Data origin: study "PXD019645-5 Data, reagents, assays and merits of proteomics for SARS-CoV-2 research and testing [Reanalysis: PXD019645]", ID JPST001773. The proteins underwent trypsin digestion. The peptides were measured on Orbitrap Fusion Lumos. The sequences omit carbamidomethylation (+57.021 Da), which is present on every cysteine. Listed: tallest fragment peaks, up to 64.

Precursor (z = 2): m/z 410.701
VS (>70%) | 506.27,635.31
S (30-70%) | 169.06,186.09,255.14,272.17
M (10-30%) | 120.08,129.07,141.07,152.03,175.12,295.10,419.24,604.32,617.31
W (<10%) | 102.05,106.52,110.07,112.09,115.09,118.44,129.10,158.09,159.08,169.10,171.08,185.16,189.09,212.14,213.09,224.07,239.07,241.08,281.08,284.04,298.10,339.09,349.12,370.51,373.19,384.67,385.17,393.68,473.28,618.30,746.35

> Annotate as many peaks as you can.
immonium E = 102.05 | immonium R-NH3 = 112.09 | immonium F = 120.08 | a2 = 158.09 | b2-NH3 = 169.06 | y1 = 175.12 | b2 = 186.09 | y2-NH3 = 255.14 | y2 = 272.17 | b3-NH3 = 298.10 | y3 = 419.24 | y4 = 506.27 | y5-H2O = 617.31 | y5 = 635.31 | y6-NH3 = 746.35

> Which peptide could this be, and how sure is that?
{"GQESFPR": "secure, 99%"}

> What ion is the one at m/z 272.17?
m/z 272.17 is y2: the last 2 residues (PR), charge 1+.

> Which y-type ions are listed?
y1, y2, y3, y4 and y5.

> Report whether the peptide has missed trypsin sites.
No missed sites.